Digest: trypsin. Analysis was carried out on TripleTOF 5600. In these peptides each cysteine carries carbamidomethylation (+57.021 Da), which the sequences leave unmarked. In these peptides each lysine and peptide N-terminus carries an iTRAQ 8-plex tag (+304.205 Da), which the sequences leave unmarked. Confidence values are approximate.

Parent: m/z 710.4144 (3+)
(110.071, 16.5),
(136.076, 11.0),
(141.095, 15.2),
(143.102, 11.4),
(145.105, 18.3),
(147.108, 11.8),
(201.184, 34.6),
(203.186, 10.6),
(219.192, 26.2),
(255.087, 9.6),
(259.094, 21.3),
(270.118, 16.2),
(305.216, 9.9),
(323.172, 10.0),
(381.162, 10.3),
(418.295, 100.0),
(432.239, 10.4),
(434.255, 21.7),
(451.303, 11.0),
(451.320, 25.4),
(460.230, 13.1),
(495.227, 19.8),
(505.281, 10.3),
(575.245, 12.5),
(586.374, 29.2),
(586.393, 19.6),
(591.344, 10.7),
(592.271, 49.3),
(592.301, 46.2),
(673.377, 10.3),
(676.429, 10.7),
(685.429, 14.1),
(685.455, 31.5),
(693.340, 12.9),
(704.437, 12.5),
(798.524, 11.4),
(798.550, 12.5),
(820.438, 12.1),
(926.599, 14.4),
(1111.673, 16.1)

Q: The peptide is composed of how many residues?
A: Its length is 17 residues.

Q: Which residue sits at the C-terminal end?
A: Asparagine (N).

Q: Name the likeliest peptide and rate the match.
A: LPAVLQQGIIVTPPQHN
Reliability: 99%

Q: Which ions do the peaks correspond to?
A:
b1+	418.295
b4+	685.455
y4+	495.227
b3+	586.393
Imm-H	110.071
y2+	270.118
b8+	1111.673
b6+	926.599
internal-PPQH	460.230
y6+	693.340
b5+	798.550
internal-PPQ	323.172

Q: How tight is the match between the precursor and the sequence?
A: Against the calculated m/z of 710.4177, the error is -4.6 ppm.

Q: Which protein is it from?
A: Chalcone-flavonone isomerase family protein (Ahy_B09g099541, A0A444XU76), residues 211 to 227.

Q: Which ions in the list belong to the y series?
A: y2, y4 and y6.

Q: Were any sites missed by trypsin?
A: Count: 0.